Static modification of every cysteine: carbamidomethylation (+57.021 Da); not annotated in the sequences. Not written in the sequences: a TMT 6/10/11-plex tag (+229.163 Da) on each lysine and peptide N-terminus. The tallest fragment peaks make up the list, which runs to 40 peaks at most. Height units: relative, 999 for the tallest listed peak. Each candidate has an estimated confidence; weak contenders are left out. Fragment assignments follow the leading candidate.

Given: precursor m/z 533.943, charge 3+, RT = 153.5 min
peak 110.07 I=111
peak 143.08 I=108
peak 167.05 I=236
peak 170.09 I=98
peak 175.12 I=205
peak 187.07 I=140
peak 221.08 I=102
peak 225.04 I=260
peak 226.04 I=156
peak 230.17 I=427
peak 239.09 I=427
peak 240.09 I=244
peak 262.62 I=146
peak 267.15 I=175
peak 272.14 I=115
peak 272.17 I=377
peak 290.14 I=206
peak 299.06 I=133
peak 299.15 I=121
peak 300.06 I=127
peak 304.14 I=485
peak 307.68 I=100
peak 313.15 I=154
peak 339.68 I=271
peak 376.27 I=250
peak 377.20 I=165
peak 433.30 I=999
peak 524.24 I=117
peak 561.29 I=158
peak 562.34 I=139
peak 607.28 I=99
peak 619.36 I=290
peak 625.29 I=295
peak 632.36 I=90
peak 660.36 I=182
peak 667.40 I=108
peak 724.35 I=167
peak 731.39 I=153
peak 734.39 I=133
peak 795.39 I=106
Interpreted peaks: 230.17 (whole tag); 376.27 (y1); 377.20 (b1); 433.30 (y2); 524.24 (b2); 561.29 (b3-CH4SO); 562.34 (y3); 607.28 (b3-H2O); 619.36 (y4); 625.29 (b3); 660.36 (b4-CH4SO); 724.35 (b4); 731.39 (b5-CH4SO); 734.39 (y5); 795.39 (b5)
Match: M(+15.99)M(+15.99)TVAADGEGK
Reliability: near certain, 99%
Modified residues: oxidation on M1 and oxidation on M2
Elemental formula: C60[13C]8H116N14[15N]2O23S2
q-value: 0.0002
From protein: Dynein regulatory complex protein 8 (DRC8, A8J3A0)
Species: Chlamydomonas reinhardtii

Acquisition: In terms of species, the sample is from Chlamydomonas reinhardtii. The study asks how the kinase CDKL5 (LF5) is activated by LF2 and how its loss changes cilia in Chlamydomonas. Purified flagella from wild type and lf5 mutant cells, along with CDKL5 mutant and rescued strains, were compared by TMT-labelled proteomics and phosphoproteomics. Each run holds a TMT mix of several strains. Sample conditions: method: TMT 6-plex, Q Exactive Plus. Digestion was done with trypsin. Fragmentation was carried out by HCD.